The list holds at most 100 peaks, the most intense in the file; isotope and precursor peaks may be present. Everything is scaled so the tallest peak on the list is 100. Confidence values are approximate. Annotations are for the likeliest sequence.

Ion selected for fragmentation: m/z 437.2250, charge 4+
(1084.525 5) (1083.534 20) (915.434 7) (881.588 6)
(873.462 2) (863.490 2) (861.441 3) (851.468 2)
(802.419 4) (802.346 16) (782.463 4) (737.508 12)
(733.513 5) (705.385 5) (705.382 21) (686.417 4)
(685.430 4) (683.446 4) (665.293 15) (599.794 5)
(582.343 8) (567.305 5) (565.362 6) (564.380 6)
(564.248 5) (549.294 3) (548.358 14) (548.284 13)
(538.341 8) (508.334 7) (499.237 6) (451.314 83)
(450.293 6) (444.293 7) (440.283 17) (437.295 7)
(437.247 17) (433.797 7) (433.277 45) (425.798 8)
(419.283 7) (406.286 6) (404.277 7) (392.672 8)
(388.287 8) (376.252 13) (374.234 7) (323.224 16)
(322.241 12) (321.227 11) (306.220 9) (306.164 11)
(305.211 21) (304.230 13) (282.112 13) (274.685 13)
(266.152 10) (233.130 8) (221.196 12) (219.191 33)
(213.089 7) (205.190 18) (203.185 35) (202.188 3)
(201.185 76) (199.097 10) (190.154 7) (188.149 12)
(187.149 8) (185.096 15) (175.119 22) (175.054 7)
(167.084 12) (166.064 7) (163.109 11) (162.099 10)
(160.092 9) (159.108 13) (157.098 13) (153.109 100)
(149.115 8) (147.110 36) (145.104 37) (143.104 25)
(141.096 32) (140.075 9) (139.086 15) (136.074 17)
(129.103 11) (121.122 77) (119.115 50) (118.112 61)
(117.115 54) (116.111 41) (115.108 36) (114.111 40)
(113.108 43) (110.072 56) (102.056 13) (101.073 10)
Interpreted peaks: 175.119 (y1 +R) | 306.164 (y2 +M) | 564.248 (y4 +EE) | 665.293 (y5 +T) | 802.346 (y6 +H) | 915.434 (y7 +L) | 599.794 (y10^2 +PSV) | 433.277 (b1 +(+304.21)-Q) | 392.672 (y6-18^2) | 499.237 (y8-17^2) | 1083.534 (y9-18) | 102.056 (E immonium) | 110.072 (H immonium) | 305.211 (tag ion) | 113.108 (tag reporter) | 114.111 (tag reporter) | 115.108 (tag reporter) | 116.111 (tag reporter) | 117.115 (tag reporter) | 118.112 (tag reporter) | 119.115 (tag reporter) | 121.122 (tag reporter)
Assignment: (+304.21)-QDPSVLHTEEMR
P(correct): 0.99
Formula: C66[13C]7H120N21[15N]O25S

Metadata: The sample was obtained from Homo sapiens. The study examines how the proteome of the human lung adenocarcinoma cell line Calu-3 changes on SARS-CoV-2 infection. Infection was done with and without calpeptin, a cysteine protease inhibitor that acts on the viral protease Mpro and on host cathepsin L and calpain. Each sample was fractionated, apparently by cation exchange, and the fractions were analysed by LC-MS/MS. Experimental condition: strain: Calu-3; material: cells. Peptides were produced with trypsin as the protease. Data were collected on TripleTOF 5600.